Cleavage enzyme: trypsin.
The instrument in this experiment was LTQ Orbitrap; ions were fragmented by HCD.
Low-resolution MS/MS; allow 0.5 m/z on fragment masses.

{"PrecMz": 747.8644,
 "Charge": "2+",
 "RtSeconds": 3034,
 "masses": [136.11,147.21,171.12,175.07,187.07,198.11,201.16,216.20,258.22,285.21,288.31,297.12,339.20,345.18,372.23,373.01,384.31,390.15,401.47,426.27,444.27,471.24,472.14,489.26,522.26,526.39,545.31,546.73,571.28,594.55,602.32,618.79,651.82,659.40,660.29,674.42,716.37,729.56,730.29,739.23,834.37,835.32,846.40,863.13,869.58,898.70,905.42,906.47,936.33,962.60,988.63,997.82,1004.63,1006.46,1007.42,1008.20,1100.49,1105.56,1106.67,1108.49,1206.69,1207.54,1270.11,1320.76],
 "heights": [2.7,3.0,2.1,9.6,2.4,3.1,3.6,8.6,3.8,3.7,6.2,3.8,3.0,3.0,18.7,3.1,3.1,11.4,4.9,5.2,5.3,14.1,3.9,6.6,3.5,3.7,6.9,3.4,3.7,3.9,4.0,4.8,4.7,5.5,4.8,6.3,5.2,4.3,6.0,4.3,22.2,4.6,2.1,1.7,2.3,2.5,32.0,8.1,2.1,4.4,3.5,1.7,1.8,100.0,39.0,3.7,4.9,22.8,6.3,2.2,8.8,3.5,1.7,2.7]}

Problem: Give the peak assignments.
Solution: 288.31 = y2, 545.31 = y5, 674.42 = y6, 834.37 = y7, 905.42 = y8, 1006.46 = y9, 1105.56 = y10, 1206.69 = y11, 390.15 = b4, 489.26 = b5, 1207.54 = b12, 384.31 = y3-17, 372.23 = b4-18, 147.21 = a2, 175.07 = y1 or b2, 471.24 = b5-18 or y4-17, 835.32 = y7 iso1, 906.47 = y8 iso1, 1106.67 = y10 iso1

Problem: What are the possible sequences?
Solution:
#1 SSNTVTAC[+57.0215]EGSILR, probability 0.99

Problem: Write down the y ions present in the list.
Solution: y2, y5, y6, y7, y8, y9, y10 and y11.

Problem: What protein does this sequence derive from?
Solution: Gal_Lectin domain-containing protein precursor (si:ch211-226h8.8, A8WG67), residues 54 to 67 (not unique: other genes encoding it, 1).

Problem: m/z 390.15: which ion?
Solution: You are looking at b4 at m/z 390.15, which corresponds to the first 4 residues (SSNT), charge 1+.

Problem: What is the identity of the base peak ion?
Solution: That's y9 at m/z 1006.46, in other words the last 9 residues (TACEGSILR), charge 1+.